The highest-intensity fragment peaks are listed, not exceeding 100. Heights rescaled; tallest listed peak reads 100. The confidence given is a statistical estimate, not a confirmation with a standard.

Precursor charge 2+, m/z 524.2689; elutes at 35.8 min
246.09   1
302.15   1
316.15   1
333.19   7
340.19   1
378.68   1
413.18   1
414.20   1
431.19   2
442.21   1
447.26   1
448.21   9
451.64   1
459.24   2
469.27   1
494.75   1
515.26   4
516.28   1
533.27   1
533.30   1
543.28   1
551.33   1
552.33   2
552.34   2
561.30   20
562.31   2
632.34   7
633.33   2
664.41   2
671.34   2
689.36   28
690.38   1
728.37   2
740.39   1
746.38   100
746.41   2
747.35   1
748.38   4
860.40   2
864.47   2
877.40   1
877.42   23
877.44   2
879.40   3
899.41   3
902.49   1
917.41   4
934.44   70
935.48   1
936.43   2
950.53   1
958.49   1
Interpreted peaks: b3 at 302.15, internal LDS at 316.15, y3 at 333.19, y4-NH3 at 431.19, y4 at 448.21, prec-H2O 2+ at 515.26, y5 at 561.30, y6 at 632.34, y7-H2O at 671.34, y7 at 689.36, y8-H2O at 728.37, y8 at 746.38, y9-NH3 at 860.40, y9 at 877.42, y10-NH3 at 917.41, y10 at 934.44
Potential peptides:
1. IGMGGALDSAR, very high
Elemental formula: C42H74N14O15S; Matched intensity: 83%; Backbone bonds with an ion: 8 of 10; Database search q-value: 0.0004; Protein: Malate dehydrogenase (D1631_07460, A0A3M7LBH1); Precursor neutral mass: 1046.523 Da; Order not shown by the fragments: S9-R11

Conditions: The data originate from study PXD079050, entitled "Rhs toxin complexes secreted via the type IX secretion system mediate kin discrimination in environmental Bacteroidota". Sample: Chryseobacterium nematophagum. Conditions of this sample: material: culture supernatant (secreted proteins); time: overnight culture; extract: TCA precipitation. The proteins were cleaved with trypsin. The measurements were made on timsTOF HT.